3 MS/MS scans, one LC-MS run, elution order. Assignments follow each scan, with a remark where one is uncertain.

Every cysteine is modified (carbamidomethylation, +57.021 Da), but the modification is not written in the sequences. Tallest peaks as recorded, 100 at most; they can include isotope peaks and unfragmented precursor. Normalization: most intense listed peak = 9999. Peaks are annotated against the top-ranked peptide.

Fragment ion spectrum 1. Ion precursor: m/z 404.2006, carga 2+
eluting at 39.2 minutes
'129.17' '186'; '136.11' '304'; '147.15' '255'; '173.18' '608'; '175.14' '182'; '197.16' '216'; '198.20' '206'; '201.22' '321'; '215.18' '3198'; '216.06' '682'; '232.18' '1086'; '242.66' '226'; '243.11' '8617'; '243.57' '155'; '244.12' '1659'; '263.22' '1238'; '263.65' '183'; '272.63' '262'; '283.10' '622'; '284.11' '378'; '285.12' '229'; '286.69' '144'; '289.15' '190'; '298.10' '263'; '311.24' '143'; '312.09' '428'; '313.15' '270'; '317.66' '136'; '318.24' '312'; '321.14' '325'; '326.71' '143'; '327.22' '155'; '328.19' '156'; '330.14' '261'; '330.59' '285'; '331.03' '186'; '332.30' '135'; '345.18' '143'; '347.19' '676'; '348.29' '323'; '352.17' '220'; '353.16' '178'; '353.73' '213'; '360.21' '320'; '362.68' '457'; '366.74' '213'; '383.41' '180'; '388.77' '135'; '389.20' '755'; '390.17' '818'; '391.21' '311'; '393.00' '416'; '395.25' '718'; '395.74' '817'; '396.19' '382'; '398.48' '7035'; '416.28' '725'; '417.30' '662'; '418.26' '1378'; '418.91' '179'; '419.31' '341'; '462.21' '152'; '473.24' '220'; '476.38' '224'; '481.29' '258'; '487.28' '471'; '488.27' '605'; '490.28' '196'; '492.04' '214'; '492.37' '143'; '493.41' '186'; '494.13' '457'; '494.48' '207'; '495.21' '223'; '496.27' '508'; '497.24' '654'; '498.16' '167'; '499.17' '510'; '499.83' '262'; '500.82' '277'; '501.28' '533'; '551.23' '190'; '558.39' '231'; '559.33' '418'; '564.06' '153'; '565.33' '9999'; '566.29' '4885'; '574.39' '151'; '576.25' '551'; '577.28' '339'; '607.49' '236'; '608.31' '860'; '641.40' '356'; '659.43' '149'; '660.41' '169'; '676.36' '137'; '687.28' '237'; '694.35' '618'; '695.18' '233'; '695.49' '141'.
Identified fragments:
ion	m/z
a2+	215.18
y2+	232.18
b2+	243.11
y3-NH3+	330.14
y3+	347.19
b3+	390.17
y4+	418.26
y5+	565.33
y5+ iso1	566.29
b5+	576.25
y6+	694.35
y6+ iso1	695.18
Rank 1: IEFADGR
P(correct): 95%
Chemical formula: C35H54N10O12
Protein: CCHC-type domain-containing protein (AB1Y20_015513, A0AB34JXZ9)
Taxon: Prymnesium parvum
Observed mass: 806.387 Da

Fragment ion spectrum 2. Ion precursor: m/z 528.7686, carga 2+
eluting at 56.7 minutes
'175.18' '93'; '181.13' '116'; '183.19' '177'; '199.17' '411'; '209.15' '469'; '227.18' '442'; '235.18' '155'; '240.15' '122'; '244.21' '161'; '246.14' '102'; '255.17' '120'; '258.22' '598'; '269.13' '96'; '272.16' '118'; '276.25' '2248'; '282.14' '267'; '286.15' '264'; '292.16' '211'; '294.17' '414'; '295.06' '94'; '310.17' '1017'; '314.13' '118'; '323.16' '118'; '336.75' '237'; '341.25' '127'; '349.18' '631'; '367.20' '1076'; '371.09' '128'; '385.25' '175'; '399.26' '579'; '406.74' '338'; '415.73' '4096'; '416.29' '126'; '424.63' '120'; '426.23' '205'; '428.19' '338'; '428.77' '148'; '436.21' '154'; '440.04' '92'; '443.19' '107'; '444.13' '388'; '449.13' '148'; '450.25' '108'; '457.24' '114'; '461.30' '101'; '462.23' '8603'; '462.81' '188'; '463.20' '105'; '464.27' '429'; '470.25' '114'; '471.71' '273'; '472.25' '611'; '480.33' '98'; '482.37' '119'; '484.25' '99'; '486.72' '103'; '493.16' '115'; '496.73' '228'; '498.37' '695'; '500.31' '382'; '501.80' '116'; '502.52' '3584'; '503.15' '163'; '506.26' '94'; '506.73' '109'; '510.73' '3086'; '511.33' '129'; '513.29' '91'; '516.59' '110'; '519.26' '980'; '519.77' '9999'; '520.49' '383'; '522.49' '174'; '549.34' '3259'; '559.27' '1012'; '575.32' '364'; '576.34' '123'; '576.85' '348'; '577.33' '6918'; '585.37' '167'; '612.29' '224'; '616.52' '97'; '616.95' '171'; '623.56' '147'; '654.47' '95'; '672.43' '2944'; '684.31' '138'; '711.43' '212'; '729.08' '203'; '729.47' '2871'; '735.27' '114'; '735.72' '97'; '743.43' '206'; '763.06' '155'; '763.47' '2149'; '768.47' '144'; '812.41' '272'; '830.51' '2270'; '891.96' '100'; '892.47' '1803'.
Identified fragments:
ion	m/z
a2+	199.17
b2-H2O+	209.15
b2+	227.18
y2-H2O+	258.22
y2+	276.25
b3-H2O+	310.17
y5++	336.75
b4-H2O+	367.20
y7++	415.73
y3+	462.23
prec-H2O++	519.77
y4+	575.32
y4+ iso1	576.34
b6-H2O+	577.33
y5+	672.43
y6-H2O+	711.43
y6+	729.47
b7-H2O+	763.47
y7-H2O+	812.41
y7+	830.51
b8-H2O+	892.47
Rank 1: EPTGPIWEK
P(correct): 99%
Chemical formula: C49H73N11O15
Protein: 60S ribosomal protein L7a (AB1Y20_004130, A0AB34J8A0)
Taxon: Prymnesium parvum
Observed mass: 1055.523 Da

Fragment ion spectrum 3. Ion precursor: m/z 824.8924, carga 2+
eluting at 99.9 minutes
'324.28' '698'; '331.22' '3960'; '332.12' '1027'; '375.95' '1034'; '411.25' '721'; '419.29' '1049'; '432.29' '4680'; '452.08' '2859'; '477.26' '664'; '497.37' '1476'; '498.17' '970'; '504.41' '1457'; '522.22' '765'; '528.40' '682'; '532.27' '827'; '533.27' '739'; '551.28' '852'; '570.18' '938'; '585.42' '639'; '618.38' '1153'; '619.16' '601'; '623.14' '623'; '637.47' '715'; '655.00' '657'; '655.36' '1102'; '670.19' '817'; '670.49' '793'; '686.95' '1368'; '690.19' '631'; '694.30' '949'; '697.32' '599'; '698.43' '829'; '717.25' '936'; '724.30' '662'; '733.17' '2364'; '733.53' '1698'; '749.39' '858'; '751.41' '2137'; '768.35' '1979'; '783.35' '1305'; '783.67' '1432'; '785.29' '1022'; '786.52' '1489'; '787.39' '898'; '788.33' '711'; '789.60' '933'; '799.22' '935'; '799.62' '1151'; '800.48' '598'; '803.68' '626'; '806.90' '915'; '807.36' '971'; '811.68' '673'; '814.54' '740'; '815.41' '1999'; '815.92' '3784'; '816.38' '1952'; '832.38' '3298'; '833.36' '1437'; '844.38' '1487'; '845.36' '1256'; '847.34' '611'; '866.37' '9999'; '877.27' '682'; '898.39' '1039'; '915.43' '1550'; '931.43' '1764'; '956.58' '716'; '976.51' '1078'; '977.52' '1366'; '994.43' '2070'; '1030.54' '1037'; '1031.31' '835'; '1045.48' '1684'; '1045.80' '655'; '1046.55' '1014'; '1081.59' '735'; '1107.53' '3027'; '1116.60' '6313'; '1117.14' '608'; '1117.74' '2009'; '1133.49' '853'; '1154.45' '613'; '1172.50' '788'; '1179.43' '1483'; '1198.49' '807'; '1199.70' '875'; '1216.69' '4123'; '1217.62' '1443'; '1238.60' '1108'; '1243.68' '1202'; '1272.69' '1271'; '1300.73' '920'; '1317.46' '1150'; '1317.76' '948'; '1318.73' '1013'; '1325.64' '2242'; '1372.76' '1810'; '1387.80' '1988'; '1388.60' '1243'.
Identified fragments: -
Rank 1: none found
Observed mass: 1647.770 Da

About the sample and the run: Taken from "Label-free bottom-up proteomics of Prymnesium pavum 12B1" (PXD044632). Biological source: Prymnesium parvum. Recorded for this sample: strain: 12B1; material: lyophilized cell pellet; extract: tryptic peptides (urea/SDS lysate). Peptides were generated by digestion with trypsin. For these measurements the instrument was Orbitrap Fusion and fragmentation was done by CID. Fragment m/z values are accurate only to about 0.5.